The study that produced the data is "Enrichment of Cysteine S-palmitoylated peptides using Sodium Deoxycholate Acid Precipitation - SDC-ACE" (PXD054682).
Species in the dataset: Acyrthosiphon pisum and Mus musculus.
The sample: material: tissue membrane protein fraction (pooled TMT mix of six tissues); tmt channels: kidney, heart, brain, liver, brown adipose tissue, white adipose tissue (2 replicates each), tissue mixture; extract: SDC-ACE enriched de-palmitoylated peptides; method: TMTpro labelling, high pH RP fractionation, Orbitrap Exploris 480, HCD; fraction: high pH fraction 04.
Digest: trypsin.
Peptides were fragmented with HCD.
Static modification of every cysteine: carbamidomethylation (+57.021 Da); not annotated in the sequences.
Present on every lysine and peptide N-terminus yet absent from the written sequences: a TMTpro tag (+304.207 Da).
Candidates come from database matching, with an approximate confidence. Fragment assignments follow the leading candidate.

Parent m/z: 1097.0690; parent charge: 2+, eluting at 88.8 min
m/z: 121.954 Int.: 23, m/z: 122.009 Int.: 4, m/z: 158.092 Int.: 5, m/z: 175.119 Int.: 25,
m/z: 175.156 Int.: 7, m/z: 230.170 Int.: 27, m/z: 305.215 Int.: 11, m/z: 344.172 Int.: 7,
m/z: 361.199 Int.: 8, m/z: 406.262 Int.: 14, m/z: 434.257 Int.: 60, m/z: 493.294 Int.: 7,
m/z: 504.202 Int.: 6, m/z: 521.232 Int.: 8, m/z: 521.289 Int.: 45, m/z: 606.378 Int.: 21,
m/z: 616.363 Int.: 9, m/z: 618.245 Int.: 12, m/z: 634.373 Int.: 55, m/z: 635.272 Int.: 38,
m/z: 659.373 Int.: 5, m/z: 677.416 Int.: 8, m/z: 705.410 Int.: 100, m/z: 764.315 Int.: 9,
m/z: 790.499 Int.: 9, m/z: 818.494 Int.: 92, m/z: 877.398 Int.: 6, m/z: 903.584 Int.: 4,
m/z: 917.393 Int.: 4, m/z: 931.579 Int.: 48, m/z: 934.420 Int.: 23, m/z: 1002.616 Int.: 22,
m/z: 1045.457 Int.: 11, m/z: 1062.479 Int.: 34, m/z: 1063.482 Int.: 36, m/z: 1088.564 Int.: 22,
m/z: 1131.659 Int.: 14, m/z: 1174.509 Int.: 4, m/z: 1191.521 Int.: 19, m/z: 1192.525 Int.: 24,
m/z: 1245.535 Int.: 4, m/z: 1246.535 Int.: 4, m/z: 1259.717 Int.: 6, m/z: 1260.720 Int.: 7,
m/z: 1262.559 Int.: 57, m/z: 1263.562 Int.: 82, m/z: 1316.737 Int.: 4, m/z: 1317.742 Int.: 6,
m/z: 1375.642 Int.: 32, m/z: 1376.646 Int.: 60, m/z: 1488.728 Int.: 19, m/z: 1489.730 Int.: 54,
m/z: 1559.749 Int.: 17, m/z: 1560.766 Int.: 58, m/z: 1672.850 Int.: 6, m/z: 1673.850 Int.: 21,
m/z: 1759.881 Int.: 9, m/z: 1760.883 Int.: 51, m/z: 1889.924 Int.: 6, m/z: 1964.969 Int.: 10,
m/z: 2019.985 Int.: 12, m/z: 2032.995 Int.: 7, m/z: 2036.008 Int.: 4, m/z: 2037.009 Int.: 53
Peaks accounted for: y1 = 175.12 | y2 = 361.20 | y3 = 521.23 | y4 = 635.27 | y5 = 764.32 | y6 = 877.40 | y7 = 934.42 | y8 = 1062.48 | y9 = 1191.52 | y10 = 1262.56 | y11 = 1375.64 | y12 = 1488.73 | y14 = 1672.85 | y15 = 1759.88 | b1 = 434.26 | b2 = 521.29 | b3 = 634.37 | b4 = 705.41 | b5 = 818.49 | b6 = 931.58 | b7 = 1002.62 | b8 = 1131.66 | b9 = 1259.72 | b10 = 1316.74 | y1-NH3 = 158.09 | y2-NH3 = 344.17 | y3-NH3 = 504.20 | y4-NH3 = 618.25 | y7-NH3 = 917.39 | y8-NH3 = 1045.46 | y10-NH3 = 1245.54 | b3-H2O = 616.36 | a1 = 406.26 | a2 = 493.29 | a3 = 606.38 | a4 = 677.42 | a5 = 790.50 | a6 = 903.58 | p-NH3 2+ = 1088.56 | intact tag = 305.22 | y8 13C = 1063.48 | y9 13C = 1192.53 | y10-NH3 13C = 1246.54 | b9 13C = 1260.72 | y10 13C = 1263.56 | b10 13C = 1317.74
Potential peptides:
1) ESLALIAEQGLENCWR (0.99)
PTMs: only the fixed ones
Chemical formula: C89[13C]7H154N24[15N]2O30S
Calculated monoisotopic mass: 2192.1220 Da
Mass error: +0.6 ppm
Backbone bonds with an ion: 15 of 15
From protein: Alanine--glyoxylate aminotransferase (Agxt, O35423)
Organism: Mus musculus
Measured neutral mass: 2192.123 Da